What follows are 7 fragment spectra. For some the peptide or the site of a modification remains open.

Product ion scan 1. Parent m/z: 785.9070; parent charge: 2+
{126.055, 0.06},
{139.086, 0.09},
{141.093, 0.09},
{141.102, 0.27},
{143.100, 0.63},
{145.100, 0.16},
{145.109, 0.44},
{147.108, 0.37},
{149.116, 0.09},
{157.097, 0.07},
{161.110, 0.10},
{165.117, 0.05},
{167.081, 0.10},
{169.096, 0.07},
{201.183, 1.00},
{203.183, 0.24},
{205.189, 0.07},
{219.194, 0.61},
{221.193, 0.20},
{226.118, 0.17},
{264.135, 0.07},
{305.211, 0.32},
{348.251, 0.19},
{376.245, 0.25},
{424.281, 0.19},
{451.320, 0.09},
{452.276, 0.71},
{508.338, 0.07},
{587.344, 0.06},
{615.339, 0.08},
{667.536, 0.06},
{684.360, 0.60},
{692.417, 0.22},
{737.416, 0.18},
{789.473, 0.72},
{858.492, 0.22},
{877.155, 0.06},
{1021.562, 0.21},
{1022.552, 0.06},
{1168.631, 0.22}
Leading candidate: (+304.21)-FYS(+79.97)PPSGK(+304.21) [confident, 99%]
Error: -3.8 ppm
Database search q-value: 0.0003
Protein match: Apoptosis inhibitor 5 homolog (cass, Q9V431)
Observed mass: 1569.799 Da
Peak annotations:
{126.055, 0.06} n/a,
{139.086, 0.09} n/a,
{141.093, 0.09} n/a,
{141.102, 0.27} n/a,
{143.100, 0.63} n/a,
{145.100, 0.16} n/a,
{145.109, 0.44} n/a,
{147.108, 0.37} n/a,
{149.116, 0.09} n/a,
{157.097, 0.07} n/a,
{161.110, 0.10} n/a,
{165.117, 0.05} n/a,
{167.081, 0.10} n/a,
{169.096, 0.07} n/a,
{201.183, 1.00} n/a,
{203.183, 0.24} n/a,
{205.189, 0.07} n/a,
{219.194, 0.61} n/a,
{221.193, 0.20} n/a,
{226.118, 0.17} n/a,
{264.135, 0.07} n/a,
{305.211, 0.32} intact tag,
{348.251, 0.19} n/a,
{376.245, 0.25} n/a,
{424.281, 0.19} a1,
{451.320, 0.09} y1,
{452.276, 0.71} b1,
{508.338, 0.07} y2,
{587.344, 0.06} a2,
{615.339, 0.08} b2,
{667.536, 0.06} n/a,
{684.360, 0.60} b3-H3PO4,
{692.417, 0.22} y4,
{737.416, 0.18} n/a,
{789.473, 0.72} y5,
{858.492, 0.22} y6-H3PO4,
{877.155, 0.06} n/a,
{1021.562, 0.21} y7-H3PO4,
{1022.552, 0.06} n/a,
{1168.631, 0.22} n/a

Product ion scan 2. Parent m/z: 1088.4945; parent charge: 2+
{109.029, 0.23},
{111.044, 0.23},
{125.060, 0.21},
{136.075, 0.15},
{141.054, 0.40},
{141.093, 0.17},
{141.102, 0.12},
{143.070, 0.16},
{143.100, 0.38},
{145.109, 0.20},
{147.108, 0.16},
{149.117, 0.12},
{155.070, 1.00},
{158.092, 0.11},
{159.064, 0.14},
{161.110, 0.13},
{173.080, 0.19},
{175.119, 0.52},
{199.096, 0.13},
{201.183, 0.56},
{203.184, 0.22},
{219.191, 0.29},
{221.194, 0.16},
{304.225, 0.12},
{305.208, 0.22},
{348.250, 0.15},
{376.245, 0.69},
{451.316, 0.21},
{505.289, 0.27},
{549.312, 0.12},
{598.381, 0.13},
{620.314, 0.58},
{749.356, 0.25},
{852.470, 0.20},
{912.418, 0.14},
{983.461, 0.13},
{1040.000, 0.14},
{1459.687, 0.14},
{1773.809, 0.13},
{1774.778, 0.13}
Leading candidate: (+304.21)-AEDEYASSS(+79.97)GFVNFLR [doubtful, 35%]; (+304.21)-AEDEYAS(+79.97)SSGFVNFLR [doubtful, 35%]; (+304.21)-AEDEYASS(+79.97)SGFVNFLR [doubtful, 30%]
Positional isomers that this scan does not fully resolve.
Observed mass: 2174.974 Da
Peak annotations, assuming the first:
{109.029, 0.23} n/a,
{111.044, 0.23} n/a,
{125.060, 0.21} n/a,
{136.075, 0.15} Imm-Y,
{141.054, 0.40} n/a,
{141.093, 0.17} n/a,
{141.102, 0.12} n/a,
{143.070, 0.16} n/a,
{143.100, 0.38} n/a,
{145.109, 0.20} n/a,
{147.108, 0.16} n/a,
{149.117, 0.12} n/a,
{155.070, 1.00} n/a,
{158.092, 0.11} y1-NH3,
{159.064, 0.14} n/a,
{161.110, 0.13} n/a,
{173.080, 0.19} n/a,
{175.119, 0.52} y1,
{199.096, 0.13} n/a,
{201.183, 0.56} n/a,
{203.184, 0.22} n/a,
{219.191, 0.29} n/a,
{221.194, 0.16} n/a,
{304.225, 0.12} n/a,
{305.208, 0.22} n/a,
{348.250, 0.15} a1,
{376.245, 0.69} b1,
{451.316, 0.21} n/a,
{505.289, 0.27} b2,
{549.312, 0.12} y4,
{598.381, 0.13} n/a,
{620.314, 0.58} b3,
{749.356, 0.25} b4,
{852.470, 0.20} y7,
{912.418, 0.14} b5,
{983.461, 0.13} b6,
{1040.000, 0.14} n/a,
{1459.687, 0.14} n/a,
{1773.809, 0.13} n/a,
{1774.778, 0.13} n/a

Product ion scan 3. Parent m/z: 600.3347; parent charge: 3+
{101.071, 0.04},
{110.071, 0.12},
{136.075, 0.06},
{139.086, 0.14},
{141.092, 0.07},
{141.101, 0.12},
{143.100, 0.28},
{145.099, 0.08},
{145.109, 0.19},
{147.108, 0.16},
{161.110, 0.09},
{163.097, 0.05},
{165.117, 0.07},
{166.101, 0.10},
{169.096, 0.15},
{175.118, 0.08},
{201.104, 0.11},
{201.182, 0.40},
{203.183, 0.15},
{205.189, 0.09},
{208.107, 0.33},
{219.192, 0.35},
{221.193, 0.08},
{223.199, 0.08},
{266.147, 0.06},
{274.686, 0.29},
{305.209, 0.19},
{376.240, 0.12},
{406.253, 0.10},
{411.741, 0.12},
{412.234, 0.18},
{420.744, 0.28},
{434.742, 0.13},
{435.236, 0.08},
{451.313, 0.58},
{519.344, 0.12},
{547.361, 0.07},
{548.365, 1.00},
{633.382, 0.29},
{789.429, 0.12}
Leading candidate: (+304.21)-TLNSS(+79.97)PPAVPK(+304.21) [leaning, 80%]; (+304.21)-TLNS(+79.97)SPPAVPK(+304.21) [doubtful, 15%]
Positional isomers that this scan does not fully resolve.
Protein match: Rhea, isoform B (rhea, Q9VSL8)
Observed mass: 1797.982 Da
Peak annotations, assuming the first:
{101.071, 0.04} n/a,
{110.071, 0.12} n/a,
{136.075, 0.06} n/a,
{139.086, 0.14} n/a,
{141.092, 0.07} n/a,
{141.101, 0.12} n/a,
{143.100, 0.28} n/a,
{145.099, 0.08} n/a,
{145.109, 0.19} n/a,
{147.108, 0.16} n/a,
{161.110, 0.09} n/a,
{163.097, 0.05} n/a,
{165.117, 0.07} n/a,
{166.101, 0.10} n/a,
{169.096, 0.15} n/a,
{175.118, 0.08} n/a,
{201.104, 0.11} n/a,
{201.182, 0.40} n/a,
{203.183, 0.15} n/a,
{205.189, 0.09} n/a,
{208.107, 0.33} n/a,
{219.192, 0.35} n/a,
{221.193, 0.08} n/a,
{223.199, 0.08} n/a,
{266.147, 0.06} int. PPA,
{274.686, 0.29} y2++,
{305.209, 0.19} intact tag,
{376.240, 0.12} n/a,
{406.253, 0.10} b1,
{411.741, 0.12} n/a,
{412.234, 0.18} n/a,
{420.744, 0.28} n/a,
{434.742, 0.13} n/a,
{435.236, 0.08} n/a,
{451.313, 0.58} y1,
{519.344, 0.12} b2,
{547.361, 0.07} n/a,
{548.365, 1.00} y2,
{633.382, 0.29} b3,
{789.429, 0.12} b5-H3PO4

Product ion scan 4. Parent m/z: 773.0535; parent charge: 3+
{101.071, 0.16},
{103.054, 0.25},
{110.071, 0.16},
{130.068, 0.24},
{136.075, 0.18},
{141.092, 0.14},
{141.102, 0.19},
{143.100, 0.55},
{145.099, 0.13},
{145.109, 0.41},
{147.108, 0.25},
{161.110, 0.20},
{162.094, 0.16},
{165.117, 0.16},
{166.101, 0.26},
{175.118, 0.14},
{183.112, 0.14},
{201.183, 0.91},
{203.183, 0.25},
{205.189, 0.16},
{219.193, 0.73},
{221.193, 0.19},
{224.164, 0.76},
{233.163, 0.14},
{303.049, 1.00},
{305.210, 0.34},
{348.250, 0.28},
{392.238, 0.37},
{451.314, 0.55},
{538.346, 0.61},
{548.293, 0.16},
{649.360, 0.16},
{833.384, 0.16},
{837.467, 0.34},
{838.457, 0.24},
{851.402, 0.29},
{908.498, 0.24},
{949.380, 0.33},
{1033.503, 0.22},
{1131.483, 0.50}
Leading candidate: (+304.21)-SSS(+79.97)TSDLSFIAGNQSK(+304.21) [tentative, 40%]; (+304.21)-SS(+79.97)STSDLSFIAGNQSK(+304.21) [doubtful, 20%]; (+304.21)-SSSTS(+79.97)DLSFIAGNQSK(+304.21) [doubtful, 15%]; (+304.21)-SSST(+79.97)SDLSFIAGNQSK(+304.21) [doubtful, 15%]
Positional isomers that this scan does not fully resolve.
Protein match: Sodium chloride cotransporter 69, isoform C (Ncc69, M9PCA7)
Observed mass: 2316.139 Da
Peak annotations, assuming the first:
{101.071, 0.16} Imm-Q,
{103.054, 0.25} n/a,
{110.071, 0.16} n/a,
{130.068, 0.24} n/a,
{136.075, 0.18} n/a,
{141.092, 0.14} n/a,
{141.102, 0.19} n/a,
{143.100, 0.55} n/a,
{145.099, 0.13} n/a,
{145.109, 0.41} n/a,
{147.108, 0.25} n/a,
{161.110, 0.20} n/a,
{162.094, 0.16} n/a,
{165.117, 0.16} n/a,
{166.101, 0.26} n/a,
{175.118, 0.14} n/a,
{183.112, 0.14} n/a,
{201.183, 0.91} n/a,
{203.183, 0.25} n/a,
{205.189, 0.16} n/a,
{219.193, 0.73} n/a,
{221.193, 0.19} n/a,
{224.164, 0.76} n/a,
{233.163, 0.14} n/a,
{303.049, 1.00} n/a,
{305.210, 0.34} intact tag,
{348.250, 0.28} n/a,
{392.238, 0.37} b1,
{451.314, 0.55} y1,
{538.346, 0.61} y2,
{548.293, 0.16} b3-H3PO4,
{649.360, 0.16} n/a,
{833.384, 0.16} n/a,
{837.467, 0.34} y5,
{838.457, 0.24} n/a,
{851.402, 0.29} b6-H3PO4,
{908.498, 0.24} y6,
{949.380, 0.33} b6,
{1033.503, 0.22} n/a,
{1131.483, 0.50} b8-H2O

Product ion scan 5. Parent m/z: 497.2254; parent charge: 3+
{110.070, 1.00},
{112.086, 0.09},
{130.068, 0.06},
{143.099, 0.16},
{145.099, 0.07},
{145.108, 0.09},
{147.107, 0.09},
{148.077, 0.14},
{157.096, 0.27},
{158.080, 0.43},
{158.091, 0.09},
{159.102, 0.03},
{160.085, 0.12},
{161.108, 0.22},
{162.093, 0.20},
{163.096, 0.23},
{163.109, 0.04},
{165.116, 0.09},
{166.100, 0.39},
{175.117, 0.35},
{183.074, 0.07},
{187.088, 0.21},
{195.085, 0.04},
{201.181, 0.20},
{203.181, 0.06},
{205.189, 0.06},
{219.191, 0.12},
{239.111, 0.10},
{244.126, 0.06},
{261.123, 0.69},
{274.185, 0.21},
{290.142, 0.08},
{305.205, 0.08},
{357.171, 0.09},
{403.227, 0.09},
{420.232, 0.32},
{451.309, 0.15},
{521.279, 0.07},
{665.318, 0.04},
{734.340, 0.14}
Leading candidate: (+304.21)-DTHS(+79.97)FDEVR [confident, 99%]
Error: -0.6 ppm
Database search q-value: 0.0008
Protein match: Protein encore (enc, Q8MSX1)
Observed mass: 1488.654 Da
Peak annotations:
{110.070, 1.00} Imm-H,
{112.086, 0.09} Imm-R-NH3,
{130.068, 0.06} n/a,
{143.099, 0.16} n/a,
{145.099, 0.07} n/a,
{145.108, 0.09} n/a,
{147.107, 0.09} n/a,
{148.077, 0.14} n/a,
{157.096, 0.27} n/a,
{158.080, 0.43} n/a,
{158.091, 0.09} y1-NH3,
{159.102, 0.03} n/a,
{160.085, 0.12} n/a,
{161.108, 0.22} n/a,
{162.093, 0.20} n/a,
{163.096, 0.23} n/a,
{163.109, 0.04} n/a,
{165.116, 0.09} n/a,
{166.100, 0.39} n/a,
{175.117, 0.35} y1,
{183.074, 0.07} n/a,
{187.088, 0.21} n/a,
{195.085, 0.04} n/a,
{201.181, 0.20} n/a,
{203.181, 0.06} n/a,
{205.189, 0.06} n/a,
{219.191, 0.12} n/a,
{239.111, 0.10} n/a,
{244.126, 0.06} n/a,
{261.123, 0.69} n/a,
{274.185, 0.21} y2,
{290.142, 0.08} n/a,
{305.205, 0.08} n/a,
{357.171, 0.09} n/a,
{403.227, 0.09} y3,
{420.232, 0.32} b1,
{451.309, 0.15} n/a,
{521.279, 0.07} b2,
{665.318, 0.04} y5,
{734.340, 0.14} y6-H3PO4

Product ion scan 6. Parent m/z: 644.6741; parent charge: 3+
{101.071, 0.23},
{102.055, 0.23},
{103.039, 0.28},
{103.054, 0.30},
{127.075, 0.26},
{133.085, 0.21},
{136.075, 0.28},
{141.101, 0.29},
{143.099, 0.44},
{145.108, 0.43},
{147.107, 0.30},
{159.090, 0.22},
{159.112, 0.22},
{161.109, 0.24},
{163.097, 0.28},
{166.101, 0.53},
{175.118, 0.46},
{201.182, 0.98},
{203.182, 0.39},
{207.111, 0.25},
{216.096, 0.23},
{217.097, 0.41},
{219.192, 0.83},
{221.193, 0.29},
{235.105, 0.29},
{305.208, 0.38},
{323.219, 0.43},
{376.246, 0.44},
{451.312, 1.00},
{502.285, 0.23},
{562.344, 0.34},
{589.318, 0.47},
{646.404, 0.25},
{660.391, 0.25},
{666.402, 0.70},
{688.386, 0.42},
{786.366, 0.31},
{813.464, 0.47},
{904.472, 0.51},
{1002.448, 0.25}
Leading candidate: (+304.21)-AGS(+79.97)SVFSVFSQK(+304.21) [leaning, 75%]; (+304.21)-AGSS(+79.97)VFSVFSQK(+304.21) [doubtful, 25%]
Positional isomers that this scan does not fully resolve.
Observed mass: 1931.000 Da
Peak annotations, assuming the first:
{101.071, 0.23} Imm-Q,
{102.055, 0.23} n/a,
{103.039, 0.28} n/a,
{103.054, 0.30} n/a,
{127.075, 0.26} n/a,
{133.085, 0.21} n/a,
{136.075, 0.28} n/a,
{141.101, 0.29} n/a,
{143.099, 0.44} n/a,
{145.108, 0.43} n/a,
{147.107, 0.30} n/a,
{159.090, 0.22} n/a,
{159.112, 0.22} n/a,
{161.109, 0.24} n/a,
{163.097, 0.28} n/a,
{166.101, 0.53} n/a,
{175.118, 0.46} n/a,
{201.182, 0.98} n/a,
{203.182, 0.39} n/a,
{207.111, 0.25} n/a,
{216.096, 0.23} n/a,
{217.097, 0.41} n/a,
{219.192, 0.83} n/a,
{221.193, 0.29} n/a,
{235.105, 0.29} n/a,
{305.208, 0.38} intact tag,
{323.219, 0.43} n/a,
{376.246, 0.44} b1,
{451.312, 1.00} y1,
{502.285, 0.23} b3-H3PO4,
{562.344, 0.34} y2-NH3,
{589.318, 0.47} b4-H3PO4,
{646.404, 0.25} n/a,
{660.391, 0.25} n/a,
{666.402, 0.70} y3,
{688.386, 0.42} b5-H3PO4,
{786.366, 0.31} b5,
{813.464, 0.47} y4,
{904.472, 0.51} n/a,
{1002.448, 0.25} b7-H2O

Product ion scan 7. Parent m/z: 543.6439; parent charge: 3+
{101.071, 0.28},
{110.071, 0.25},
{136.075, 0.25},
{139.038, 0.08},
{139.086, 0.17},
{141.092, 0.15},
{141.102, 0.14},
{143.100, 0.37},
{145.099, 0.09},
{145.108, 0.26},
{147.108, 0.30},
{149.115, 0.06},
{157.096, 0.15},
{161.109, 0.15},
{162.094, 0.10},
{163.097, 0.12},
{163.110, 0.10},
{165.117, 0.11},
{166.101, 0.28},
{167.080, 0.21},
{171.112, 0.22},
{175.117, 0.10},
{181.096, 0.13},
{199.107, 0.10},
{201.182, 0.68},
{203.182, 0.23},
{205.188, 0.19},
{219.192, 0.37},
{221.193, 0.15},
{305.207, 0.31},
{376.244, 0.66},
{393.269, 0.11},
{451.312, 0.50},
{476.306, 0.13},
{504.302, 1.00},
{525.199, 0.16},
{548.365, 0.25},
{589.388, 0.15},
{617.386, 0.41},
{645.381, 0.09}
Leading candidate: (+304.21)-AQLPTVS(+79.97)PK(+304.21) [leaning, 80%]; (+304.21)-AQLPT(+79.97)VSPK(+304.21) [doubtful, 15%]
Positional isomers that this scan does not fully resolve.
Protein match: LD44824p (vlc, Q7K1T1)
Observed mass: 1627.910 Da
Peak annotations, assuming the first:
{101.071, 0.28} Imm-Q,
{110.071, 0.25} n/a,
{136.075, 0.25} n/a,
{139.038, 0.08} n/a,
{139.086, 0.17} n/a,
{141.092, 0.15} n/a,
{141.102, 0.14} n/a,
{143.100, 0.37} n/a,
{145.099, 0.09} n/a,
{145.108, 0.26} n/a,
{147.108, 0.30} n/a,
{149.115, 0.06} n/a,
{157.096, 0.15} n/a,
{161.109, 0.15} n/a,
{162.094, 0.10} n/a,
{163.097, 0.12} n/a,
{163.110, 0.10} n/a,
{165.117, 0.11} n/a,
{166.101, 0.28} n/a,
{167.080, 0.21} n/a,
{171.112, 0.22} n/a,
{175.117, 0.10} n/a,
{181.096, 0.13} n/a,
{199.107, 0.10} n/a,
{201.182, 0.68} n/a,
{203.182, 0.23} n/a,
{205.188, 0.19} n/a,
{219.192, 0.37} n/a,
{221.193, 0.15} n/a,
{305.207, 0.31} intact tag,
{376.244, 0.66} b1,
{393.269, 0.11} n/a,
{451.312, 0.50} y1,
{476.306, 0.13} a2,
{504.302, 1.00} b2,
{525.199, 0.16} n/a,
{548.365, 0.25} y2,
{589.388, 0.15} a3,
{617.386, 0.41} b3,
{645.381, 0.09} n/a

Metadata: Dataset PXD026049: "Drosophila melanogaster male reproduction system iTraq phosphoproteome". Derived from Drosophila melanogaster. The study asks how Wolbachia (wMel) infection changes the phosphoproteome of the male reproductive system of Drosophila melanogaster, in relation to spermatogenesis. Male reproductive systems from Wolbachia-infected flies and uninfected (Wolbachia-free) flies were compared in three biological replicates each using iTRAQ labelling and phosphopeptide enrichment. The protease here was trypsin. Recorded with HCD fragmentation (instrument: Q Exactive HF).